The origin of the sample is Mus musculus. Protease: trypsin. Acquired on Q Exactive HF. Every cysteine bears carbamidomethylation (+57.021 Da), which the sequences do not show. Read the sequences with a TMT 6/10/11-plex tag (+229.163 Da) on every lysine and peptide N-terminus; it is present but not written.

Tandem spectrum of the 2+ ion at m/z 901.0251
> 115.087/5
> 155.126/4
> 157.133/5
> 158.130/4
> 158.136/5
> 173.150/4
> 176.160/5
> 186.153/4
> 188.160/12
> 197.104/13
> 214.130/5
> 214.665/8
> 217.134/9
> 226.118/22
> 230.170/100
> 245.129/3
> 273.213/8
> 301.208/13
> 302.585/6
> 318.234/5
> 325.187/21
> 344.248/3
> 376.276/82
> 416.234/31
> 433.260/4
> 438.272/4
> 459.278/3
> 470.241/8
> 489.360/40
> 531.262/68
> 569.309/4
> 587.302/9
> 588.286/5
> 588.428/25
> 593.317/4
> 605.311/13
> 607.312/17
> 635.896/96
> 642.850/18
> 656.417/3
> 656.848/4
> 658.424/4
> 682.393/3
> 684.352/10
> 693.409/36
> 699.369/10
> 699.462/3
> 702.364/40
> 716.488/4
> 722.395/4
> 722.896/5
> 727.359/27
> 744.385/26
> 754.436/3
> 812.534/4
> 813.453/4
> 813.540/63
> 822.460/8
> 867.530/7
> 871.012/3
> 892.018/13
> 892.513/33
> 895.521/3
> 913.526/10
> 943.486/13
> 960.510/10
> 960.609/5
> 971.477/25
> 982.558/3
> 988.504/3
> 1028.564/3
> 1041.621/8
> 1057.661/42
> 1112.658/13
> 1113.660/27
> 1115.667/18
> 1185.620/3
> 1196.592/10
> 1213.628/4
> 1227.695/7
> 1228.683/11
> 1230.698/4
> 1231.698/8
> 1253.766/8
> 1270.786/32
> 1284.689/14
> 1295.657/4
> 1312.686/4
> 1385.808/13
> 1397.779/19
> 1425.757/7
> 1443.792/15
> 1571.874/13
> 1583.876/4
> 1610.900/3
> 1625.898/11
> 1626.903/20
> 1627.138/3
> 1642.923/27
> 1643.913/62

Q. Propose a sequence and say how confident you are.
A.
1) ADDGRPFPQVIK, high

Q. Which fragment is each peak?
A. 376.276 y1 | 489.360 y2 | 588.428 y3 | 716.488 y4 | 813.540 y5 | 960.609 y6 | 1057.661 y7 | 1270.786 y9 | 635.896 y9++ | 1385.808 y10 | 693.409 y10++ | 301.208 b1 | 416.234 b2 | 531.262 b3 | 588.286 b4 | 744.385 b5 | 988.504 b7 | 1213.628 b9 | 607.312 b9++ | 1312.686 b10 | 656.848 b10++ | 699.462 y4-NH3 | 1253.766 y9-NH3 | 727.359 b5-NH3 | 971.477 b7-NH3 | 1196.592 b9-NH3 | 1295.657 b10-NH3 | 273.213 a1 | 960.510 a7 | 1185.620 a9 | 1284.689 a10 | 892.018 precursor-H2O++ | 892.513 precursor-NH3++ | 214.130 internal GR | 217.134 internal PF-CO | 226.118 internal PQ | 245.129 internal PF | 325.187 internal PQV | 438.272 internal PQVI | 470.241 internal PFPQ | 569.309 internal PFPQV | 682.393 internal PFPQVI | 230.170 tag ion

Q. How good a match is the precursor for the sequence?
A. The calculated m/z equals 901.0223; accordingly, the error equals +3.2 ppm.

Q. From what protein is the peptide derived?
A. Fructose-bisphosphate aldolase A (Aldoa, P05064), residues 88 to 99; number of other genes with the same peptide: 1.

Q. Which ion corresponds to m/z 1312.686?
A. m/z 1312.686 is identified as b10, representing the first 10 residues (ADDGRPFPQV), charge 1+.